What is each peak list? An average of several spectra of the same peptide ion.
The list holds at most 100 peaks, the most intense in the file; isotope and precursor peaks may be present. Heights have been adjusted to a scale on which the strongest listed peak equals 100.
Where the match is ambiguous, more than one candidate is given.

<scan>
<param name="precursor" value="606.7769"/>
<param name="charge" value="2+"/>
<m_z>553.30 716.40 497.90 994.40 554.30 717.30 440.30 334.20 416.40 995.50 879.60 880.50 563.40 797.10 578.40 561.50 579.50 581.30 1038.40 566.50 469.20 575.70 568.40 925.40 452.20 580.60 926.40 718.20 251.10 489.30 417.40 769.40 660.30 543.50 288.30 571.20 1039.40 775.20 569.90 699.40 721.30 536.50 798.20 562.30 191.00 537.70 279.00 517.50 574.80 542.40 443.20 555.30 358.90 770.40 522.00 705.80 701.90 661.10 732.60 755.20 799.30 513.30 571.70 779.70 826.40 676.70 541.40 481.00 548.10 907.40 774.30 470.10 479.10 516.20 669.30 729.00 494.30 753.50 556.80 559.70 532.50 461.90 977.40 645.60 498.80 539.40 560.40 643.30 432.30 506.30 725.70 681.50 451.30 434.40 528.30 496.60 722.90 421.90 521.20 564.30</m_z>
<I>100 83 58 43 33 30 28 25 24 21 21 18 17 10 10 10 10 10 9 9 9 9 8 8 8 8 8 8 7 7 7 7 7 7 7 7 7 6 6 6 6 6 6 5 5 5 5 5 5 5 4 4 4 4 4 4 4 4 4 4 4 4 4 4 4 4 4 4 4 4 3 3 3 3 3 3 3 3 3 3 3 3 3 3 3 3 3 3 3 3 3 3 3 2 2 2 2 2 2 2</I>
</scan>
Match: SMDYYHQLR (0.99)
PTMs: none; Elemental formula: C53H77N15O16S; Share of listed intensity explained: 61%; Protein match: Bifunctional aspartokinase/homoserine dehydrogenase 1 (thrA, P00561); Position in protein: 585-593; Protein's organism: Escherichia coli; Order not fixed by the main ion series: none
Ions assigned: a2 191.00 | y2 288.30 | b3 334.20 | y3 416.40 | y3 isotope 417.40 | y6++ 440.30 | a4 469.20 | b4-H2O 479.10 | y7++ 497.90 | y4 553.30 | y4 isotope 554.30 | y8++ 563.40 | b5 660.30 | y5-NH3 699.40 | y5 716.40 | y5 isotope 717.30 | b6 797.10 | b6 isotope 798.20 | y6 879.60 | b7-H2O 907.40 | b7 925.40 | y7 994.40 | y7 isotope 995.50 | b8 1038.40 | b8 isotope 1039.40

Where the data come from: This one is from Escherichia coli. Fragmentation: CID. Fragment masses are of low resolution, good to about 0.5 m/z.